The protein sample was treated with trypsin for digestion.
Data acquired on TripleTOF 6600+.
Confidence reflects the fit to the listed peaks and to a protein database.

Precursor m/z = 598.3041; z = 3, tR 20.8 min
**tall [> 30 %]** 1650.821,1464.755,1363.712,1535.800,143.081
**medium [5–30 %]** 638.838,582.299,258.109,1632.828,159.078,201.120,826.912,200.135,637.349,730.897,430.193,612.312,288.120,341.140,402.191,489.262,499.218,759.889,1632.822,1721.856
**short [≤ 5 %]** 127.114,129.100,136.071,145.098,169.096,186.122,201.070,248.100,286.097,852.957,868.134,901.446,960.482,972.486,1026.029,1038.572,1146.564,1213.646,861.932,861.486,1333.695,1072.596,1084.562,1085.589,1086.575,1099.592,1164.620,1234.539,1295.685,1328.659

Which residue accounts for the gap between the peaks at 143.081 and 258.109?
A residue mass of 115.027, that of aspartate (D), matches the observed gap of 115.028.

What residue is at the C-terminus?
Residue: arginine (R).

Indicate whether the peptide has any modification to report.
The answer is no.

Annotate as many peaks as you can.
| m/z | ion |
|---|---|
| 489.262 | y8++ |
| 582.299 | y9++ |
| 638.838 | y10++ |
| 1363.712 | y11 |
| 1464.755 | y12 |
| 1535.800 | y13 |
| 1650.821 | y14 |
| 1721.856 | y15 |
| 143.081 | b2 |
| 258.109 | b3 |
| 430.193 | b5 |
| 960.482 | y8-NH3 |
| 1146.564 | y9-NH3 |
| 759.889 | y13-NH3++ |
| 1632.822 | y14-H2O |
| 499.218 | b6-H2O |
| 288.120 | int DAT |

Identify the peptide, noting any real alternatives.
AADATSIWGERPIYSR - 0.99

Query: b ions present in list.
b2, b3 and b5.

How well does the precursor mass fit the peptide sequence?
The calculated m/z equals 598.3041; accordingly, the error equals 0.0 ppm.

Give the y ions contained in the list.
y8, y9, y10, y11, y12, y13, y14 and y15.

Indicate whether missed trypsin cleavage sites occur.
None present.